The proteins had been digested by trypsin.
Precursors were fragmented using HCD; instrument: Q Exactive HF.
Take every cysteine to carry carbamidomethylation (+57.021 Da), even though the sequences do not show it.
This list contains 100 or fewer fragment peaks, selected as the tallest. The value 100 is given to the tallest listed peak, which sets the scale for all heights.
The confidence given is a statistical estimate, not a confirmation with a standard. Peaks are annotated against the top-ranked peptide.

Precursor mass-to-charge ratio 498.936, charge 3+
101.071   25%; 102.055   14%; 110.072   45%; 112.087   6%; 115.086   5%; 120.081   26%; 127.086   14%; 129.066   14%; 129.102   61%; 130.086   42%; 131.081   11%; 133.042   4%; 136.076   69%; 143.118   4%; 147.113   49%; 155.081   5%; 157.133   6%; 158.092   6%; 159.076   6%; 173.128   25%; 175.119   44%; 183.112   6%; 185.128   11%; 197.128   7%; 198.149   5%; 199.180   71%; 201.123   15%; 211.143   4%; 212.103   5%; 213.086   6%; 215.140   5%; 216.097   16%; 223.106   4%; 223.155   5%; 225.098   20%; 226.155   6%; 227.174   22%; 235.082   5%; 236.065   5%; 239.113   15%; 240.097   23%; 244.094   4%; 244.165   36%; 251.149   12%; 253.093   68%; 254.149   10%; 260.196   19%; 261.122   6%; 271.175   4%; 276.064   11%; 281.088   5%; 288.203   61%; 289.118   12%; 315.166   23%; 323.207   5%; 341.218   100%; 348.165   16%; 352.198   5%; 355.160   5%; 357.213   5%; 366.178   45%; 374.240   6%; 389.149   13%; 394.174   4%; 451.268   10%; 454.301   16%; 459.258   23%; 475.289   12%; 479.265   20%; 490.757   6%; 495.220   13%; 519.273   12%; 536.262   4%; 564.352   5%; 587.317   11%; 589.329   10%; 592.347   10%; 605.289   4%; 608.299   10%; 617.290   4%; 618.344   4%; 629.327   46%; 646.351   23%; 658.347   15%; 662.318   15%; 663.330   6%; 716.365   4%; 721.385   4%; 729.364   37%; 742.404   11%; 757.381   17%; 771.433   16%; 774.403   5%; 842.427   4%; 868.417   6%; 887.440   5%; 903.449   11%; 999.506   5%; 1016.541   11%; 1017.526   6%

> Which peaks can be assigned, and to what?
147.113 -> y(1), 260.196 -> y(2), 374.240 -> y(3), 475.289 -> y(4), 589.329 -> y(5), 646.351 -> y(6), 774.403 -> y(7), 903.449 -> y(8), 1016.541 -> y(9), 227.174 -> b(2), 479.265 -> b(4), 592.347 -> b(5), 721.385 -> b(6), 129.102 -> y(1)-H2O, 130.086 -> y(1)-NH3, 357.213 -> y(3)-NH3, 629.327 -> y(6)-NH3, 315.166 -> y(6)-NH3(2+), 757.381 -> y(7)-NH3, 999.506 -> y(9)-NH3, 352.198 -> b(6)-H2O(2+), 199.180 -> a(2), 451.268 -> a(4), 564.352 -> a(5), 366.178 -> int(IDH), 495.220 -> int(DHLE), 101.071 -> imm(Q), 102.055 -> imm(E), 110.072 -> imm(H)

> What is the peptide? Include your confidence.
#1 LIDHLEQGNTNLK, 99%

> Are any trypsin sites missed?
No.

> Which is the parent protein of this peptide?
RNA helicase (PHATRDRAFT_17862, B7FQS8), residues 264 to 276.

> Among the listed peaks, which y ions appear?
y1, y2, y3, y4, y5, y6, y7, y8 and y9.